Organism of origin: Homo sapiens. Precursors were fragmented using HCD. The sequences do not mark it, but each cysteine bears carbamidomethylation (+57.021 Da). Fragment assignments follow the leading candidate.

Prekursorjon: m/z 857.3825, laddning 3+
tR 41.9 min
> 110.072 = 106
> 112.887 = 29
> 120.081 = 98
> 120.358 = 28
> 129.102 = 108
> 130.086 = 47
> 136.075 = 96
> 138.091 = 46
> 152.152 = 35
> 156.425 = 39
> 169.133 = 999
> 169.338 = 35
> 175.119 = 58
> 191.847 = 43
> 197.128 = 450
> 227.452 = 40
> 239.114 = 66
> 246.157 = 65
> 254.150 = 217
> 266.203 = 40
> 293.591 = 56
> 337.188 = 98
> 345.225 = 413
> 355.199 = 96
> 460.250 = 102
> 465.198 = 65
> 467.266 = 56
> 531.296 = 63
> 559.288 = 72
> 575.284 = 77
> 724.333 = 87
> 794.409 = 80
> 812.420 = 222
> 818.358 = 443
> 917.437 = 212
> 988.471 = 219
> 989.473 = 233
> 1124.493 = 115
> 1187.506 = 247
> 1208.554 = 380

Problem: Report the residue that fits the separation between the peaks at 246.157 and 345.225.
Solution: The gap amounts to 99.068; the matching residue is valine (V) at residue mass 99.068.

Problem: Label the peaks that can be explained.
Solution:
175.119: y1
246.157: y2
345.225: y3
460.250: y4
575.284: y5
818.358: y7
917.437: y8
988.471: y9
1208.554: y11
1187.506: y22++
197.128: b2
254.150: b3
355.199: b4
559.288: b6
1124.493: b11
337.188: b4-H2O
169.133: a2
531.296: a6
239.114: int(TH)
110.072: immonium H
120.081: immonium F
136.075: immonium Y
989.473: y9 M+1

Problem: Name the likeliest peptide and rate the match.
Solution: PVGTGFSFTDDTHGYAVNEDDVAR (prob. 99%)

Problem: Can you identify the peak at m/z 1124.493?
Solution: m/z 1124.493: b11, the first 11 residues (PVGTGFSFTDD), charge 1+.